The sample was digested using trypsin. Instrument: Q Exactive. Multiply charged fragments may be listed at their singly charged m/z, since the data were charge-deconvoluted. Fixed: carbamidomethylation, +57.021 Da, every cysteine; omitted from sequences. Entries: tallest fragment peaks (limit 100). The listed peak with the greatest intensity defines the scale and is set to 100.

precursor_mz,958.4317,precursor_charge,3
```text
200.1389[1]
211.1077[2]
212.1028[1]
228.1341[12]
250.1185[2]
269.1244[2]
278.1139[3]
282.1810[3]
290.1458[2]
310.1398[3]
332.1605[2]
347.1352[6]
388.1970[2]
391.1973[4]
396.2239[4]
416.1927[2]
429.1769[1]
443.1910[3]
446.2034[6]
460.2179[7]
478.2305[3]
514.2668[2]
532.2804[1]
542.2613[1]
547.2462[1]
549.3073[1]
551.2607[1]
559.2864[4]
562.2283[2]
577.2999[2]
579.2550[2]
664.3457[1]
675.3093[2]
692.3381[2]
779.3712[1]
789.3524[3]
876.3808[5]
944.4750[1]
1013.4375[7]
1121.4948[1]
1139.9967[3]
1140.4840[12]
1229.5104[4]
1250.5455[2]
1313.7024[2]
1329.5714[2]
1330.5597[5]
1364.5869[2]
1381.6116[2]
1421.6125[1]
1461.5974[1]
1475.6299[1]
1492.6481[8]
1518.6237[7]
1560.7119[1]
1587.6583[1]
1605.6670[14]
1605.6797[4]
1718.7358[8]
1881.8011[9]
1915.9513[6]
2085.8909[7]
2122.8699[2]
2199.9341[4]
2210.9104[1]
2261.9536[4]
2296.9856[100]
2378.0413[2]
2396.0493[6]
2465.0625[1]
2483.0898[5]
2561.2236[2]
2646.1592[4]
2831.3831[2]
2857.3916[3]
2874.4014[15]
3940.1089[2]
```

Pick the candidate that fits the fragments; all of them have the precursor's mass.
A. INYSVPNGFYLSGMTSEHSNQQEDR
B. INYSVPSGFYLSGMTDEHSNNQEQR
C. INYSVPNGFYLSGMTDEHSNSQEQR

A fits best. A count of matched b and y ions gives 23 for A, 10 for B and 18 for C.

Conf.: firm, 99%
Matched peaks: 290.1458 [y2 +DR], 547.2462 [y4 +QE], 675.3093 [y5 +Q], 789.3524 [y6 +N], 876.3808 [y7 +S], 1013.4375 [y8 +H], 1229.5104 [y10 +SE], 1330.5597 [y11 +T], 1461.5974 [y12 +M], 1518.6237 [y13 +G], 1605.6670 [y14 +S], 1718.7358 [y15 +L], 1881.8011 [y16 +Y], 2085.8909 [y18 +GF], 2199.9341 [y19 +N], 2296.9856 [y20 +P], 2396.0493 [y21 +V], 2483.0898 [y22 +S], 2646.1592 [y23 +Y], 228.1341 [b2 +IN], 391.1973 [b3 +Y], 478.2305 [b4 +S], 577.2999 [b5 +V], 1139.9967 [y20-H2O(2+)], 1140.4840 [y20-NH3(2+)], 2378.0413 [y21-H2O], 2465.0625 [y22-H2O], 211.1077 [b2-NH3], 460.2179 [b4-H2O], 559.2864 [b5-H2O], 200.1389 [a2], 212.1028 [int. PN], 250.1185 [int. NY-CO], 269.1244 [int. PNG], 278.1139 [int. NY], 416.1927 [int. PNGF], 579.2550 [int. PNGFY], 692.3381 [int. PNGFYL]